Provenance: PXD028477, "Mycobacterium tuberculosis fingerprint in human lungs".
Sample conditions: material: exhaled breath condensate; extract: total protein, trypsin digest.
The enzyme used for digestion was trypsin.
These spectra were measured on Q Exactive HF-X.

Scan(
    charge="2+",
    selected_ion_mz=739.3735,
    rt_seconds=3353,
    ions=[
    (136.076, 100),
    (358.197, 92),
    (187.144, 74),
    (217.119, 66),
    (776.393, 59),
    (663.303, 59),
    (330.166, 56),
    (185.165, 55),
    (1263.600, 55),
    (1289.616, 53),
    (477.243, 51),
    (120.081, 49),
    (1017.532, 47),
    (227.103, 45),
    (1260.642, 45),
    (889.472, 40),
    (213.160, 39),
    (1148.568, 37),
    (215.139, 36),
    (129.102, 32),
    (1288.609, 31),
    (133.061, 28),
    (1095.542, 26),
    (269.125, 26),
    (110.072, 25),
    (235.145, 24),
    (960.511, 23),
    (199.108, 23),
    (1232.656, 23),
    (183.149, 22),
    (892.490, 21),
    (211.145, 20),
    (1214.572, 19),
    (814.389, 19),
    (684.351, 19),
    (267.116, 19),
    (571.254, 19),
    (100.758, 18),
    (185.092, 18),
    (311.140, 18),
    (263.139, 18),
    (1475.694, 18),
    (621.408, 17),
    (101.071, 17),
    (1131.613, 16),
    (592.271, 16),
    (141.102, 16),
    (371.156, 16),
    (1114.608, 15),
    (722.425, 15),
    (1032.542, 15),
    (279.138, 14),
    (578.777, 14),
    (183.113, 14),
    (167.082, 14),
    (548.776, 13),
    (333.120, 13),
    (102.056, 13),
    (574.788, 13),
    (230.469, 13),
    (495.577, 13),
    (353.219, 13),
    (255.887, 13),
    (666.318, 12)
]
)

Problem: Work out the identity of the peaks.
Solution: 187.14 is a2, 776.39 is y7, 663.30 is y6, 330.17 is b3, 1263.60 is y12, 477.24 is y4, 1017.53 is y10, 889.47 is y8, 1148.57 is y11, 215.14 is b2, 960.51 is y9, 571.25 is b6-H2O, 592.27 is y5, 574.79 is y11++

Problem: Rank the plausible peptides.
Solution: TLDMGAILADTSNR
Estimated probability: 90%